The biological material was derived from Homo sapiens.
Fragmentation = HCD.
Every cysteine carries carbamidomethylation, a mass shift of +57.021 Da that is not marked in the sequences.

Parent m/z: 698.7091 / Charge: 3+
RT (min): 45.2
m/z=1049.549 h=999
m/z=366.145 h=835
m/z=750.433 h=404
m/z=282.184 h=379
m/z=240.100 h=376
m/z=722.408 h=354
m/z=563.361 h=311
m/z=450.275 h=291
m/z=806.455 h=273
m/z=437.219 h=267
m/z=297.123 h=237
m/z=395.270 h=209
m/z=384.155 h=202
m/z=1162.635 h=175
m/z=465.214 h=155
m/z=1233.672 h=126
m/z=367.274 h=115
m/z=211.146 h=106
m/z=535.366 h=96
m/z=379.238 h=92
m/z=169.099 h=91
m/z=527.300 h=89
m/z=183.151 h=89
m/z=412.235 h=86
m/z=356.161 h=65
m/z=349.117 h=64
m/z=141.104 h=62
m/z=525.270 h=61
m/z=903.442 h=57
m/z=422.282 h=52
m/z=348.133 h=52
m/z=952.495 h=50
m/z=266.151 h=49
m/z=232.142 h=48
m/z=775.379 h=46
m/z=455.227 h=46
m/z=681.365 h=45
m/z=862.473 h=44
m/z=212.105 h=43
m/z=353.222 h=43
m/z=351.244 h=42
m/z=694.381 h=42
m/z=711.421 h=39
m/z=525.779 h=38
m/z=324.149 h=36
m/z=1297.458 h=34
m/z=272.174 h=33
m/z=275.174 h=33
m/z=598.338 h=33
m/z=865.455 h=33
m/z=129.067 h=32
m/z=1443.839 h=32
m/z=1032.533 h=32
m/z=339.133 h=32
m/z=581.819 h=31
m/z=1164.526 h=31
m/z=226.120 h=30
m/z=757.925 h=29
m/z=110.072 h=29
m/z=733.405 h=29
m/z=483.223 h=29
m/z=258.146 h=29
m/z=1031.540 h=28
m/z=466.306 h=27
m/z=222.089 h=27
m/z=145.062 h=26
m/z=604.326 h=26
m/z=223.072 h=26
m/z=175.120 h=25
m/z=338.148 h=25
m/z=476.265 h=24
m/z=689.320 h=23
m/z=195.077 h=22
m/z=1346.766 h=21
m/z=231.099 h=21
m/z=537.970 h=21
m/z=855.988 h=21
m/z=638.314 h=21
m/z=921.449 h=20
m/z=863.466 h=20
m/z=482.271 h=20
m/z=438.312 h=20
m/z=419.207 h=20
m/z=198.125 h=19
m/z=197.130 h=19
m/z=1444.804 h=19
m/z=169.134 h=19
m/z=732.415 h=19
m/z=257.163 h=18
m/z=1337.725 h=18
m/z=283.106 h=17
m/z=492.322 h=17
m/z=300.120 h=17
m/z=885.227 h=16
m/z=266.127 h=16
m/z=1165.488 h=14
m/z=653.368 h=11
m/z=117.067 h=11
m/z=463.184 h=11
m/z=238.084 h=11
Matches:
1. [-17.0265]-QQGSVPAPLALPSDPQLHQK (confidence 99%)
Chemical formula: C93H148N26O29 | Monoisotopic mass: 2093.0906 Da | Precursor error: +7.1 ppm | Intensity explained: 78% | Source protein: Autoimmune regulator (AIRE, O43918) | Position in protein: 275-294 | Species: Homo sapiens | Measured neutral mass: 2093.105 Da
Labelled peaks:
110.072	Imm-H
117.067	int. GS-CO
141.104	int. PA-CO
145.062	int. GS
169.099	int. PA
169.134	int. VP-CO
183.151	int. PL-CO
197.130	int. VP
198.125	int. PQ-CO
211.146	int. PL
212.105	a2
222.089	b2-H2O
223.072	b2-NH3
226.120	int. PQ
240.100	b2
257.163	y2-H2O
258.146	y2-NH3
266.127	int. HQ
266.151	int. PAP
275.174	y2
282.184	int. APL
297.123	b3
300.120	int. PSD
353.222	int. APLA
356.161	a4
366.145	b4-H2O
379.238	int. PAPL
384.155	b4
395.270	int. PLAL
412.235	y3
450.275	int. PAPLA
455.227	a5
465.214	b5-H2O
476.265	int. PQLH
483.223	b5
492.322	int. PLALP
563.361	int. PAPLAL
581.819	y10++
604.326	int. PQLHQ
722.408	y13++
733.405	y6-NH3
750.433	y6
757.925	y14++
806.455	y15++
855.988	y16++
865.455	y7
952.495	y8
1031.540	y9-H2O
1049.549	y9
1162.635	y10
1233.672	y11
1346.766	y12